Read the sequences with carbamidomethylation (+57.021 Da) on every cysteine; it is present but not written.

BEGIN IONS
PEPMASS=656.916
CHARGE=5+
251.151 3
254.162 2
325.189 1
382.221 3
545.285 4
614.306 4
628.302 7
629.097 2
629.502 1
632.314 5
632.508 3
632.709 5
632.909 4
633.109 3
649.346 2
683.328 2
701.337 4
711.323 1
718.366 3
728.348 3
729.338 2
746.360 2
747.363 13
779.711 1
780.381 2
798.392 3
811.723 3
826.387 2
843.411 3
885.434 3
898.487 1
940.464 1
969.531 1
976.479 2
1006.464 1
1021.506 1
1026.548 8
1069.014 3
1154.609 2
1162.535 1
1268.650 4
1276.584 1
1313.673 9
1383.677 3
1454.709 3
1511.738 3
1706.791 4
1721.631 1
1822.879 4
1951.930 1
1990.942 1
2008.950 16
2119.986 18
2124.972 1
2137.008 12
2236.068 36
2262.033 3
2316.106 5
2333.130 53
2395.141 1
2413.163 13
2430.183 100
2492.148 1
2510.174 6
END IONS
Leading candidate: unknown
Measured neutral mass: 3279.544 Da

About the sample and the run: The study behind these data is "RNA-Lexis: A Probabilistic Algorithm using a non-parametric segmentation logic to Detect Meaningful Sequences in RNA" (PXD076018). The specimen is from Homo sapiens. The protein sample was treated with trypsin for digestion. The peptides were measured on Orbitrap Exploris 480. These are deconvoluted peaks, so an ion of higher charge, the precursor included, can appear at its 1+ m/z.